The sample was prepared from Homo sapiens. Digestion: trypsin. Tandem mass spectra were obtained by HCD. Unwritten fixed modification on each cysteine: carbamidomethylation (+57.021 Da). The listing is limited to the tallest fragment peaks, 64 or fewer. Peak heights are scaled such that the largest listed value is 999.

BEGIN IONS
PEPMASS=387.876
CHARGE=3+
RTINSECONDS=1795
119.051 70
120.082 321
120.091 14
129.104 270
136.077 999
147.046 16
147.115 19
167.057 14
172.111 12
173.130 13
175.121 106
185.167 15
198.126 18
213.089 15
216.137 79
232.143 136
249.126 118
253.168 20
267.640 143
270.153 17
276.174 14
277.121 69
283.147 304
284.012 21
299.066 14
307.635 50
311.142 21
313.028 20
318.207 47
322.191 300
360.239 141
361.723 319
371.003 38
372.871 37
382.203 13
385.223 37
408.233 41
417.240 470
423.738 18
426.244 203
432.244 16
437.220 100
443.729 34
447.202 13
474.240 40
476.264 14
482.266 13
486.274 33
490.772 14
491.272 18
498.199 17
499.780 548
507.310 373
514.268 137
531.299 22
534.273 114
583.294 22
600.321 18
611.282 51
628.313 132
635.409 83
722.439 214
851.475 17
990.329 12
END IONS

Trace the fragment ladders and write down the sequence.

The uncharged mass of the precursor at m/z 387.876 (3+) is 1160.606 Da.

y series | from C-terminus | start H2O + H+ (19.018):
y1 175.121: +156.103 = R
y2 232.143: +57.022 = G
y3 360.239: +128.096 = K
y4 507.310: +147.071 = F
y5 635.409: +128.099 = K
y6 722.439: +87.030 = S
y7 851.475: +129.036 = E
What is left from the last y ion to MH+: 310.14 = a gap (could be F + Y, in either order)

The steps fix [310.14]ESKFKGR, where a mass stands for residues that they leave open.

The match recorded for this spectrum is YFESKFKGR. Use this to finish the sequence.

310.14 = YF (calculated 310.132)
Peptide mass: 1160.598 Da (calculated).

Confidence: 0.99
Annotation:
120.082,immonium F
136.077,immonium Y
172.111,y3-17^2
175.121,y1
198.126,int SK-18
216.137,int SK
232.143,y2
249.126,int FE-28
276.174,int KF
277.121,int FE
283.147,a2
311.142,b2
318.207,y5^2
360.239,y3
361.723,y6^2
382.203,prec-17^3
417.240,y7-18^2
426.244,y7^2
490.772,y8-18^2
499.780,y8^2
507.310,y4
635.409,y5
722.439,y6
851.475,y7